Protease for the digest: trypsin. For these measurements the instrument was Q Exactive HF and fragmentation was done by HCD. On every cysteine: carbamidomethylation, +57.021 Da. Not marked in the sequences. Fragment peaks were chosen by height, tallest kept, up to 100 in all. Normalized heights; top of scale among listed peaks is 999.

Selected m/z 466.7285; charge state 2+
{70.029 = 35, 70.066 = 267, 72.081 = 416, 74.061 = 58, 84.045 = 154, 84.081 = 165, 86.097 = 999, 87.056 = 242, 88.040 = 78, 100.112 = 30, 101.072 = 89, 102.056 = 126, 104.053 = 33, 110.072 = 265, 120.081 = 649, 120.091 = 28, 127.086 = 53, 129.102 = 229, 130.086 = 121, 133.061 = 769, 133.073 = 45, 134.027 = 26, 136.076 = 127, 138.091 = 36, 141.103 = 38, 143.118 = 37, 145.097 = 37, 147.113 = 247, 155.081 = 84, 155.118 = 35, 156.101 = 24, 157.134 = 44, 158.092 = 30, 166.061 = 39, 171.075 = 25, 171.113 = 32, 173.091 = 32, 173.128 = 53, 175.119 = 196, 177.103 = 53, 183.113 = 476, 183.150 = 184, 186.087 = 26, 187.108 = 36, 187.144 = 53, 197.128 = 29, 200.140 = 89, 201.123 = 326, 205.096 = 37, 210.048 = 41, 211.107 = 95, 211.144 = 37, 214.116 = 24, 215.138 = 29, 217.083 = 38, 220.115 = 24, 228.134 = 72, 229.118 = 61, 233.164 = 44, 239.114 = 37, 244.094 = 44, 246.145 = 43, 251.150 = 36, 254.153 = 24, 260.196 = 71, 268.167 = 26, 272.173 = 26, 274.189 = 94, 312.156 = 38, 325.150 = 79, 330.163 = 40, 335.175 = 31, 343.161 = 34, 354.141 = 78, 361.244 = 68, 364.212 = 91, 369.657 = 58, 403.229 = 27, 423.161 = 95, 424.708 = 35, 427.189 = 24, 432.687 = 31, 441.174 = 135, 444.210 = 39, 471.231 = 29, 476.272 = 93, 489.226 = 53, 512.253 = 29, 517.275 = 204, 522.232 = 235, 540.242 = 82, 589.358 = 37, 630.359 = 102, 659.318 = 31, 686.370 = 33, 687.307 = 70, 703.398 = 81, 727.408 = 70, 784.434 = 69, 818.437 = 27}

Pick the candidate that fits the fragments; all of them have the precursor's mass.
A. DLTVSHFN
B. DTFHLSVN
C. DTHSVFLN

C fits best. Matched b and y ions by option: 3 for A, 2 for B and 7 for C.

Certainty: secure, 98%
Explained peaks:
133.061,y1
246.145,y2
217.083,b2
354.141,b3
441.174,b4
540.242,b5
687.307,b6
228.134,y2-18
229.118,y2-17
423.161,b4-18
522.232,b5-18
88.040,a1
659.318,a6
72.081,imm V
74.061,imm T
86.097,imm L/I
87.056,imm N
110.072,imm H
120.081,imm F